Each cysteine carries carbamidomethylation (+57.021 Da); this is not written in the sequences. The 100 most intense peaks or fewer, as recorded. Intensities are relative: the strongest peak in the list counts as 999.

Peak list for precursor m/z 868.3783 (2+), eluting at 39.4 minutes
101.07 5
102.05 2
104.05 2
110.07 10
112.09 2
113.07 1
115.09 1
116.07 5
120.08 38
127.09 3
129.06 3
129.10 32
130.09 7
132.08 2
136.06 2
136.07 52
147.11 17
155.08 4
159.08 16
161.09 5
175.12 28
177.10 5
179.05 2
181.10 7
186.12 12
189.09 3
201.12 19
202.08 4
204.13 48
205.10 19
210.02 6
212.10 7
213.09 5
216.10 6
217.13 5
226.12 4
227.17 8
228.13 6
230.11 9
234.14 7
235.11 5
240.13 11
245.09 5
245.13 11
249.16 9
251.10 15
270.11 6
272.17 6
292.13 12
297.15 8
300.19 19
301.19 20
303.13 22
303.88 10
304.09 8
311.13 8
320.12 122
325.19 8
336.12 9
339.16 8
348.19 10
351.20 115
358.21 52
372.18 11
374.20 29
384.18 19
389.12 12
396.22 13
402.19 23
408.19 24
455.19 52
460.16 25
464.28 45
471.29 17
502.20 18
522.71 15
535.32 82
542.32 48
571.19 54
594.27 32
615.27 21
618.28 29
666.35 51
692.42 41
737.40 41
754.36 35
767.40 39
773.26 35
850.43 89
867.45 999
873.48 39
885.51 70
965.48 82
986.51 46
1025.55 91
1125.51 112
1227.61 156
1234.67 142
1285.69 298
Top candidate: FGDYQCNNAMALFGK, very strong, 99%
PTMs: only the fixed ones; Elemental formula: C76H110N20O23S2; Calculated monoisotopic mass: 1734.7494 Da; Matched intensity: 23%; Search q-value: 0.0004; Protein match: arginine--tRNA ligase (PPAR00522_LOCUS6574, A0A6U0UU46); Position in protein: 43-57; Residues whose order the peaks leave open: F1-G2, Y4-Q5, A9-M10
Fragment assignments: imm. Q 101.07, imm. M 104.05, imm. F 120.08, y(1)-H2O 129.10, y(1)-NH3 130.09, imm. Y 136.07, y(1) 147.11, a(2) 177.10, y(2)-H2O 186.12, y(2) 204.13, b(2) 205.10, a(3) 292.13, b(3) 320.12, int. GDY 336.12, y(3) 351.20, int. CNN 389.12, int. CNNA 460.16, y(4) 464.28, y(5) 535.32, y(7) 737.40, y(9) 965.48, y(10) 1125.51
Likely also present: STGGVILTQAQEKPTFGEVIALGPGK, 3+, precursor 866.80. Ions: b(2) 189.09, y(3) 301.19, b(4) 303.13, y(4) 358.21, b(5) 402.19, y(5) 471.29

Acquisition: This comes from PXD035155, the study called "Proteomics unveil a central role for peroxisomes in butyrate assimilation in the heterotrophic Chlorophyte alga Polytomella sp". Species: Polytomella sp. SAG 198.80. Protease used: trypsin. What were the spectra measured on? Q Exactive HF.